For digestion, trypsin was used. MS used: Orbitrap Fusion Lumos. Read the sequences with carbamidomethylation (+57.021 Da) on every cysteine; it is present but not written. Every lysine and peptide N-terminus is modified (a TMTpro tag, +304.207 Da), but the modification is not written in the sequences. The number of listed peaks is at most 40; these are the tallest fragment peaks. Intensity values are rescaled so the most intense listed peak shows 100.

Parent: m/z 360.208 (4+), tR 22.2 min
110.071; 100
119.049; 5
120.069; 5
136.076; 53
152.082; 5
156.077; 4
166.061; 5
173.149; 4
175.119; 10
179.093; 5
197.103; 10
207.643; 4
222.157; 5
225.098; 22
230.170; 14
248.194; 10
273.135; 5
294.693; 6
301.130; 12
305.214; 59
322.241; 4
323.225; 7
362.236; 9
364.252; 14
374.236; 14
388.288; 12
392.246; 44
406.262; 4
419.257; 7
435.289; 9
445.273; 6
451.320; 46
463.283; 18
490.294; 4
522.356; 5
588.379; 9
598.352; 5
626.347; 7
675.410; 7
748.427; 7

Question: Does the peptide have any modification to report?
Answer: No.

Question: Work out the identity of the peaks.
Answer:
451.320,y1 +K
588.379,y2 +H
294.693,y2++
675.410,y3 +S
392.246,b1 +S
463.283,b2 +A
626.347,b3 +Y
445.273,b2-H2O
364.252,a1
435.289,a2
598.352,a3
197.103,int. HS-CO
225.098,int. HS
273.135,int. YH-CO
301.130,int. YH
110.071,imm(H)
136.076,imm(Y)
305.214,cleaved tag

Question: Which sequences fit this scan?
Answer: SAYHSHK
Confidence: secure

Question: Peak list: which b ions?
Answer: b1, b2 and b3.

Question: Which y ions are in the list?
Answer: y1, y2 and y3.